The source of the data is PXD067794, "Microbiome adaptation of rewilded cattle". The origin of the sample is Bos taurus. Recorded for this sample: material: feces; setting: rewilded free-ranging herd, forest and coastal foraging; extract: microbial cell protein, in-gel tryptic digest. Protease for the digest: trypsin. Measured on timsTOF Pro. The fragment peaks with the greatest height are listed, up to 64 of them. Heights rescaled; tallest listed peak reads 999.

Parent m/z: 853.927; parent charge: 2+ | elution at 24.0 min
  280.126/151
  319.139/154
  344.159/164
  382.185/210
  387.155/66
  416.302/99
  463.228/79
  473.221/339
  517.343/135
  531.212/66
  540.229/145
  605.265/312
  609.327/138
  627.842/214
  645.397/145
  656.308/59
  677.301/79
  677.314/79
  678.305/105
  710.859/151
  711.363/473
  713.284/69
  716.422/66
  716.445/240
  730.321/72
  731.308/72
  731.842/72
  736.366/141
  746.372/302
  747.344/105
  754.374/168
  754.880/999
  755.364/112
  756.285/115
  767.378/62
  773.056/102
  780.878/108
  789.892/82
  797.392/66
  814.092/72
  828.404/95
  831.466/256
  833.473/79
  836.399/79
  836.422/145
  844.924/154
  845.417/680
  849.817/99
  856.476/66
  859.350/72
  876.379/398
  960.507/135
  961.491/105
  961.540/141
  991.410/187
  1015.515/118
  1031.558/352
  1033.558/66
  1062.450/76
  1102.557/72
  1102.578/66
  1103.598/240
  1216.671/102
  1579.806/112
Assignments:
  416.30 y3 +LRK
  517.34 y4 +T
  645.40 y5 +Q
  716.45 y6 +A
  831.47 y7 +D
  960.51 y8 +E
  1031.56 y9 +A
  1102.58 y10 +A
  710.86 y13²⁺ +GFN
  754.37 y14²⁺ +S
  789.89 y15²⁺ +A
  344.16 b4
  605.27 b6 +FN
  747.34 b8 +AA
  876.38 b9 +E
  991.41 b10 +D
  1062.45 b11 +A
  780.88 b15²⁺
  473.22 b5-H2O
  730.32 b8-NH3
  859.35 b9-NH3
  844.92 precursor-H2O²⁺
  845.42 precursor-NH3²⁺
  319.14 int(GFN)
Likeliest peptide: [Carbamidomethyl]-AASGFNAAEDAQTLRK [90%]
Formula: C71H115N23O26
Monoisotopic mass: 1705.8384 Da
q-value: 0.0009
Residues whose order the peaks leave open: F5-N6, L14-R15